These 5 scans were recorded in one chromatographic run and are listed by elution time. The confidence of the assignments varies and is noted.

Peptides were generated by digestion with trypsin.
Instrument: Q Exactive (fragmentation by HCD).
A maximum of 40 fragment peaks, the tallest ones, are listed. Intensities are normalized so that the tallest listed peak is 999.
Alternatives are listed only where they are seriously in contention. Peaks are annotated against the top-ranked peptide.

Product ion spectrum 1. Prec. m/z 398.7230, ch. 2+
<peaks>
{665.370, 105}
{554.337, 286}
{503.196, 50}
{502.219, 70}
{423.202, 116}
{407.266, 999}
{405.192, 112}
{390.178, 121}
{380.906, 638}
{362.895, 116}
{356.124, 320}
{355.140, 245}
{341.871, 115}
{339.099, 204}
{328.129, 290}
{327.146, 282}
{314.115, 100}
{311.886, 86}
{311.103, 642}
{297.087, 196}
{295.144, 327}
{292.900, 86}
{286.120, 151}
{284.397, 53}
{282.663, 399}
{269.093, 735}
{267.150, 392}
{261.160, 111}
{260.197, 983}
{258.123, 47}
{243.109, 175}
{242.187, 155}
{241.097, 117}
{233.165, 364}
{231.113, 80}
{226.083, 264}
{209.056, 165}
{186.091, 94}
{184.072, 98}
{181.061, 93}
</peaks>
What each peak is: nothing assigned
Assignment: unassigned
Neutral mass: 795.431 Da

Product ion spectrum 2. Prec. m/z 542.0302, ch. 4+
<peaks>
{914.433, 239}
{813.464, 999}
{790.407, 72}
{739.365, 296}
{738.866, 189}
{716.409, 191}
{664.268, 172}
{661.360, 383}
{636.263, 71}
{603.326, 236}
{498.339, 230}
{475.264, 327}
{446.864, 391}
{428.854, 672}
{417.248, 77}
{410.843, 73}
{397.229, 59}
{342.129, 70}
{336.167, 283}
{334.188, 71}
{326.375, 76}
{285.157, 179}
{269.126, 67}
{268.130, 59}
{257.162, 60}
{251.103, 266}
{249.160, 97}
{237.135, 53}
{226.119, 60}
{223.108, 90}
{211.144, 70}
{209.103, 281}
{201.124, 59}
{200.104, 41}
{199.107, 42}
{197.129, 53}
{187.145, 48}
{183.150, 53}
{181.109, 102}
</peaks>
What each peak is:
- 257.162: a3
- 268.130: b3-NH3
- 285.157: b3
- 334.188: internal-PVH
- 342.129: internal-PED
- 417.248: y3
- 603.326: y4
- 664.268: internal-PEDANH
- 716.409: y5
- 738.866: y12++
- 739.365: y12++ isotope
- 813.464: y6
Assignment: NGIPVHAPEDANHPLWIER, probability 90%
Monoisotopic mass: 2164.0814 Da | Neutral mass: 2164.092 Da

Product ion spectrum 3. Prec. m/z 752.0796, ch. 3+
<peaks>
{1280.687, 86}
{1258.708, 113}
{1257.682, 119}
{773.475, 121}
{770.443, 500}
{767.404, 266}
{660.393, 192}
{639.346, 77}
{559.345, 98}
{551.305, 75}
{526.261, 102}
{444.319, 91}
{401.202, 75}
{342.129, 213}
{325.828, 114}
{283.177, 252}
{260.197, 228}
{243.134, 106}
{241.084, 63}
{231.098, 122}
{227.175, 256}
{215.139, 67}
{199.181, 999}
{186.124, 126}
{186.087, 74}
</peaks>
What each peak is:
- 186.124: internal-GK
- 199.181: a2
- 215.139: internal-IT
- 227.175: b2
- 231.098: internal-ET
- 243.134: internal-IE
- 260.197: y2
- 283.177: internal-PGK
- 401.202: internal-ITDA
- 444.319: y4
- 526.261: internal-PGKGGE
- 559.345: y5
- 660.393: y6
- 770.443: y15++
- 773.475: y7
Assignment: LIEETEPGKGGEIQITDALLK, probability 90%
Monoisotopic mass: 2253.2104 Da | Neutral mass: 2253.217 Da

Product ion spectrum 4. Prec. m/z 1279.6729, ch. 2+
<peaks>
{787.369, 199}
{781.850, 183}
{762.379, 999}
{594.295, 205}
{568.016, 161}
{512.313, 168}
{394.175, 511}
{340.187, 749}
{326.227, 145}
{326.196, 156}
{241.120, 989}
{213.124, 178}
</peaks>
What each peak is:
- 394.175: y3
- 594.295: y5
- 762.379: y7
- 787.369: b7
Assignment: DIELTQSPLTLSVTIGQPASISC[+57.0215]K, probability 60%
Neutral mass: 2557.331 Da

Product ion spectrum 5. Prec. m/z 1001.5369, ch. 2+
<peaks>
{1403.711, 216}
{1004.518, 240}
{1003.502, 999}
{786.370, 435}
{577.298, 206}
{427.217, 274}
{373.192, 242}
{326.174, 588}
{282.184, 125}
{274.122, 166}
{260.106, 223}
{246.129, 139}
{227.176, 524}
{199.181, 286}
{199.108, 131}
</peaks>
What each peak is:
- 199.108: internal-PT
- 199.181: a2
- 227.176: b2
- 246.129: internal-C[+57.0215]I-CO
- 260.106: internal-VC[+57.0215]
- 274.122: internal-C[+57.0215]I
- 373.192: internal-IVC[+57.0215]
- 427.217: internal-PTLD
- 577.298: y5
- 1003.502: y9
- 1403.711: y13
Assignment: LIVC[+57.0215]ITEGIPTLDMLDAK, probability 60%
Neutral mass: 2001.059 Da